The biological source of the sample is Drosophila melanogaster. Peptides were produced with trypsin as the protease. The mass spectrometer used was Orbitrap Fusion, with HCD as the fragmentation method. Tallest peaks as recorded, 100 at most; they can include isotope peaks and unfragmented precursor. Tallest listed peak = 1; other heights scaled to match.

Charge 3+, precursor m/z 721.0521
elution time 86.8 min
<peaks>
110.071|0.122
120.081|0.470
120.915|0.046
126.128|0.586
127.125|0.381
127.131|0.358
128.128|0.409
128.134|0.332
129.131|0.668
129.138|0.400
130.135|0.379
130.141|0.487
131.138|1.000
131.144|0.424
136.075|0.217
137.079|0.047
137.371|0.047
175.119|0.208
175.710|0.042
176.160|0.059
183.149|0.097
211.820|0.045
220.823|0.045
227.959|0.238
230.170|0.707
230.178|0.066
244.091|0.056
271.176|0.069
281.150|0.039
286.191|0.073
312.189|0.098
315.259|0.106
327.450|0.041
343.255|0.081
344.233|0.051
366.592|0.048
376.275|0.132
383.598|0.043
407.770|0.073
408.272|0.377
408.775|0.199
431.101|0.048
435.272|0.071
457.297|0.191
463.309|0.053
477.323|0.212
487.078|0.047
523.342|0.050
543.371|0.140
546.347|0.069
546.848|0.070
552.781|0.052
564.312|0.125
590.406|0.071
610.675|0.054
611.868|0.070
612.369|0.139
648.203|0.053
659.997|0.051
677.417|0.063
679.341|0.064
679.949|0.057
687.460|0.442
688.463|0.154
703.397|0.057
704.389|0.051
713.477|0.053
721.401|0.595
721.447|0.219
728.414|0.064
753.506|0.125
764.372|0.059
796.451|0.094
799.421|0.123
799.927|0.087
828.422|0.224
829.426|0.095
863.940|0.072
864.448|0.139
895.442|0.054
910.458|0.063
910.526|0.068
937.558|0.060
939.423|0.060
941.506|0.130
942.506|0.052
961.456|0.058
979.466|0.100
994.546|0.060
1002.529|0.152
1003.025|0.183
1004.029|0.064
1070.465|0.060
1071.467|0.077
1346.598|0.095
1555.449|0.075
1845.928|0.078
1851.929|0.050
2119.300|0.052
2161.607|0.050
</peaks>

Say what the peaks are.
ion	m/z
y1+	175.119
y3+	435.272
y4+	564.312
y5+	679.341
y7+	939.423
y8+	1070.465
y10+	1346.598
b1+	343.255
b3++	408.272
b5++	546.347
b6++	611.868
b9++	799.421
b10++	863.940
y2-NH3+	271.176
a1+	315.259
Imm-F	120.081
Imm-Y	136.075
intact tag	230.170
reporter ion	126.128
reporter ion	127.125
reporter ion	127.131
reporter ion	128.128
reporter ion	128.134
reporter ion	129.131
reporter ion	129.138
reporter ion	130.135
reporter ion	130.141
reporter ion	131.138
reporter ion	131.144
Imm-Y M+1	137.079
b3++ M+1	408.775
b5++ M+1	546.848
b9++ M+1	799.927
b10++ M+1	864.448
y8+ M+1	1071.467

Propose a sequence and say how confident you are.
  [TMT6plex]-IK[TMT6plex]DYLMMEDEFIR (99%)

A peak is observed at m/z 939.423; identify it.
The peak at m/z 939.423 comes from y7+, that is, the last 7 residues (MEDEFIR), charge 1+.

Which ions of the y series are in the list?
y1, y3, y4, y5, y7, y8 and y10.